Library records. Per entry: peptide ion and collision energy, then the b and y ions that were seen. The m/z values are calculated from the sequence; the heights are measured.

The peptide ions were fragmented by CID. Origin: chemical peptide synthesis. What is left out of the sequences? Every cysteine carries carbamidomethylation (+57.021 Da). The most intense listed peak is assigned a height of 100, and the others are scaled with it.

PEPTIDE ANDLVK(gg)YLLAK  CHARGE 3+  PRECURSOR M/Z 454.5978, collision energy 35
1031.55   1 <b8+>
918.47   2 <b7+>
849.52   2 <y6+>
755.40   3 <b6+>
645.87   16 <y10++>
608.34   19 <b10++>
607.38   50 <y5+>
588.85   46 <y9++>
572.82   4 <b9++>
531.34   9 <y8++>
516.28   5 <b8++>
513.27   32 <b5+>
474.80   24 <y7++>
444.32   20 <y4+>
425.26   100 <y6++>
414.20   8 <b4+>
378.21   11 <b6++>
331.23   32 <y3+>
304.19   5 <y5++>
301.11   7 <b3+>
222.66   2 <y4++>
218.15   10 <y2+>
186.09   6 <b2+>
147.11   4 <y1+>

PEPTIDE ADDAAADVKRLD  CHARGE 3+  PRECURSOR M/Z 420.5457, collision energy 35
630.39   3 <y5+>
594.80   20 <y11++>
563.80   5 <b11++>
537.28   100 <y10++>
515.21   2 <b6+>
479.77   18 <y9++>
444.17   30 <b5+>
408.73   12 <y7++>
403.23   2 <y3+>
373.14   4 <b4+>
302.10   5 <b3+>
187.07   13 <b2+>

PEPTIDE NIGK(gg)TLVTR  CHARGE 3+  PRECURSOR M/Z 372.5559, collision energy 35
628.34   1 <b5+>
589.37   3 <y5+>
527.29   2 <b4+>
501.31   6 <y8++>
488.32   4 <y4+>
444.77   100 <y7++>
420.75   3 <b7++>
416.26   1 <y6++>
375.24   1 <y3+>
314.67   2 <b5++>
295.19   2 <y5++>
276.17   7 <y2+>
264.15   2 <b4++>
244.66   2 <y4++>
228.13   19 <b2+>
188.12   2 <y3++>
175.12   5 <y1+>

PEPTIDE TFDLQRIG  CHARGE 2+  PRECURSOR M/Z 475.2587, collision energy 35
761.39   12 <b6+>
701.39   100 <y6+>
605.29   5 <b5+>
586.37   16 <y5+>
437.74   46 <b7++>
424.73   6 <y7++>
381.20   17 <b6++>
364.15   25 <b3+>
345.22   16 <y3+>
249.12   33 <b2+>
189.12   4 <y2+>

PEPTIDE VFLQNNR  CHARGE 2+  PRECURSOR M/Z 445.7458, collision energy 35
791.42   5 <y6+>
644.35   100 <y5+>
602.33   2 <b5+>
531.26   37 <y4+>
488.29   5 <b4+>
403.20   21 <y3+>
396.21   17 <y6++>
360.23   15 <b3+>
322.68   30 <y5++>
289.16   3 <y2+>
247.14   48 <b2+>
175.12   2 <y1+>